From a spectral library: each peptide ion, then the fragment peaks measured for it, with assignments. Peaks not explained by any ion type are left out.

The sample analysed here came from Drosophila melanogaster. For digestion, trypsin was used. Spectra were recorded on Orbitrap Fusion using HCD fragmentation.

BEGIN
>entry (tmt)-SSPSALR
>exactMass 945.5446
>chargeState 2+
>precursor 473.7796
m/e | INTENSITY | label
157.098 | 26 | internal-SP-CO
157.109 | 30 | y1-H2O
157.134 | 56 | internal-AL-CO
158.093 | 230 | y1-NH3
167.082 | 23 | internal-SP-H2O
175.120 | 999 | y1
185.093 | 43 | internal-SP
185.129 | 26 | internal-AL
230.171 | 375 | intact tag
238.120 | 67 | internal-PSA-H2O
256.130 | 80 | internal-PSA
271.178 | 179 | y2-NH3
288.204 | 51 | y2
289.208 | 94 | a1
317.204 | 188 | b1
342.215 | 44 | y3-NH3
343.163 | 26 | internal-SPSA
359.242 | 33 | y3
369.215 | 39 | internal-PSAL
376.241 | 89 | a2
386.226 | 41 | b2-H2O
404.236 | 302 | b2
446.275 | 24 | y4
464.777 | 124 | prec-H2O^2
526.302 | 96 | y5-NH3
543.328 | 168 | y5
560.328 | 89 | a4
570.312 | 182 | b4-H2O
588.323 | 379 | b4
613.334 | 18 | y6-NH3
630.361 | 111 | y6
631.365 | 363 | a5
641.350 | 63 | b5-H2O
659.360 | 582 | b5
744.450 | 61 | a6
772.445 | 70 | b6
END
Confidence in the match: firm